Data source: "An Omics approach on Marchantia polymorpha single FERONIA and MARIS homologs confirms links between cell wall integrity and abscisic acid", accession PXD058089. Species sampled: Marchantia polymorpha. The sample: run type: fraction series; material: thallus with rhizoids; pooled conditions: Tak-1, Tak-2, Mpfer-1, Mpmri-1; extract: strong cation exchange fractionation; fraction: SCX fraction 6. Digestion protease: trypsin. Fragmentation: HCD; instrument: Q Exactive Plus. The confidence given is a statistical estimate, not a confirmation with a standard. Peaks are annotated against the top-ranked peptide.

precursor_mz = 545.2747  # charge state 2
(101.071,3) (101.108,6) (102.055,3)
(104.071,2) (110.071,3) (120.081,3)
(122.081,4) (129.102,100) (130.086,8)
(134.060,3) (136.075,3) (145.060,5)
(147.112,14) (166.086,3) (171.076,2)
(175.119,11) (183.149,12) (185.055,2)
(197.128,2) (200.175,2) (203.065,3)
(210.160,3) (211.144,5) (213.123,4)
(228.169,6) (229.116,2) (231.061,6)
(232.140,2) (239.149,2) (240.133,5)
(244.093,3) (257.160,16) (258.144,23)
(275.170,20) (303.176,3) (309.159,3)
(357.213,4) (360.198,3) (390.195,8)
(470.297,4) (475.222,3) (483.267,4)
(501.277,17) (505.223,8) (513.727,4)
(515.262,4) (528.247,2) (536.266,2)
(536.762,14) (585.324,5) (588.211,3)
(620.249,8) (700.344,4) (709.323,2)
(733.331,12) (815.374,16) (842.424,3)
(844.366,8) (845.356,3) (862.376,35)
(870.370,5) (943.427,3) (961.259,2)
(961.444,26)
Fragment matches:
101.07 imm Q
101.11 a1+
102.06 imm E
129.10 y1-H2O+
130.09 y1-NH3+
147.11 y1+
200.18 a2+
203.07 int(DD-CO)
210.16 b2-H2O+
211.14 b2-NH3+
228.17 b2+
229.12 int(VE)
231.06 int(DD)
244.09 int(DQ)
257.16 y2-H2O+
258.14 y2-NH3+
275.17 y2+
357.21 b3+
390.20 y3+
470.30 b4+
505.22 y4+
536.27 prec-H2O++
536.76 prec-NH3++
585.32 b5+
620.25 y5+
700.34 b6+
733.33 y6+
815.37 b7+
844.37 y7-H2O+
845.36 y7-NH3+
862.38 y7+
943.43 b8+
961.44 y8+
Candidates: {"KVEIDDDQK": "99%"}
Chemical formula: C45H76N12O19
Calculated mass: 1088.5350 Da
Precursor mass error: -0.1 ppm
Bond coverage: 8 of 8
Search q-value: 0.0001
Stretches of unproven order: none